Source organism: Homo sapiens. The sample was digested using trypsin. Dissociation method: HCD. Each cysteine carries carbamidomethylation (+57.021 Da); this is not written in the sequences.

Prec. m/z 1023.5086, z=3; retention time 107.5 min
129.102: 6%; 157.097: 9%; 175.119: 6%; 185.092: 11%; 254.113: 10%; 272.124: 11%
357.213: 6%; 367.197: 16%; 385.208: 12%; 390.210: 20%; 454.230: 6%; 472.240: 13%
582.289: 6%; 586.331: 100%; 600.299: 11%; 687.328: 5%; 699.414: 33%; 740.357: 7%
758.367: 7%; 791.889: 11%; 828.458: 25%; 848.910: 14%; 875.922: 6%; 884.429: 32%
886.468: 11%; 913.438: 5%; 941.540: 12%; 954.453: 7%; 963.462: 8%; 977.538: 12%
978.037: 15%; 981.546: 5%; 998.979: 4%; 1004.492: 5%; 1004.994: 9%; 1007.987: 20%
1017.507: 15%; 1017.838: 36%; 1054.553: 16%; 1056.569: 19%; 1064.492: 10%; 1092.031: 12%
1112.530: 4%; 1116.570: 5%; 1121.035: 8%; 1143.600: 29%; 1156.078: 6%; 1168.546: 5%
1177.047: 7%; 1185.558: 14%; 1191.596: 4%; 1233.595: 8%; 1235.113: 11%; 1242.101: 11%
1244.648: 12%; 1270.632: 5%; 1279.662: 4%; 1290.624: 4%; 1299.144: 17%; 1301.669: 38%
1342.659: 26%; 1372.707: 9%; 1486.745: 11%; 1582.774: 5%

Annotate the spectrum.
{"y1 +R": 175.12, "y3 +SQ": 390.21, "y5 +PV": 586.33, "y6 +L": 699.41, "y7 +E": 828.46, "y8 +L": 941.54, "y9 +D": 1056.57, "y10 +S": 1143.60, "y11 +T": 1244.65, "y12 +G": 1301.67, "y13 +A": 1372.71, "y14 +N": 1486.75, "y19²⁺": 1007.99, "y21²⁺ +PA": 1092.03, "y22²⁺ +K": 1156.08, "y23²⁺ +A": 1191.60, "y24²⁺ +S": 1235.11, "y25²⁺ +A": 1270.63, "y26²⁺ +G": 1299.14, "y27²⁺ +S": 1342.66, "b2 +SP": 185.09, "b3 +S": 272.12, "b4 +L": 385.21, "b5 +S": 472.24, "b7 +GA": 600.30, "b8 +S": 687.33, "b9 +A": 758.37, "b10 +K": 886.47, "b12 +PA": 1054.55, "b14 +PQ": 1279.66, "b17 +SSE": 1582.77, "b17²⁺": 791.89, "b18²⁺ +N": 848.91, "b19²⁺ +A": 884.43, "b21²⁺ +GT": 963.46, "b23²⁺ +SD": 1064.49, "b24²⁺ +L": 1121.04, "b25²⁺ +E": 1185.56, "b26²⁺ +L": 1242.10, "b27²⁺ +P": 1290.62, "y19-H2O²⁺": 998.98, "b3-H2O": 254.11, "b4-H2O": 367.20, "b5-H2O": 454.23, "b7-H2O": 582.29, "b9-H2O": 740.36, "b19-NH3²⁺": 875.92, "b21-H2O²⁺": 954.45, "b24-NH3²⁺": 1112.53, "b25-NH3²⁺": 1177.05, "b26-NH3²⁺": 1233.60, "a2": 157.10, "a4": 357.21, "parent-H2O³⁺": 1017.51, "parent-NH3³⁺": 1017.84}

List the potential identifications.
SPSLSGASAKPAPQSSENAGTSDLELPVSQR
Conf.: near certain, 98%

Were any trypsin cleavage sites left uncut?
It has none.

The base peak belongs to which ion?
The ion observed at m/z 586.331 is y5. It represents the last 5 residues (PVSQR), charge 1+.

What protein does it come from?
Rho GTPase-activating protein 21 (ARHGAP21, Q5T5U3), residues 682 to 712.

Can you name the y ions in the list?
y1, y3, y5, y6, y7, y8, y9, y10, y11, y12, y13, y14, y19, y21, y22, y23, y24, y25, y26 and y27.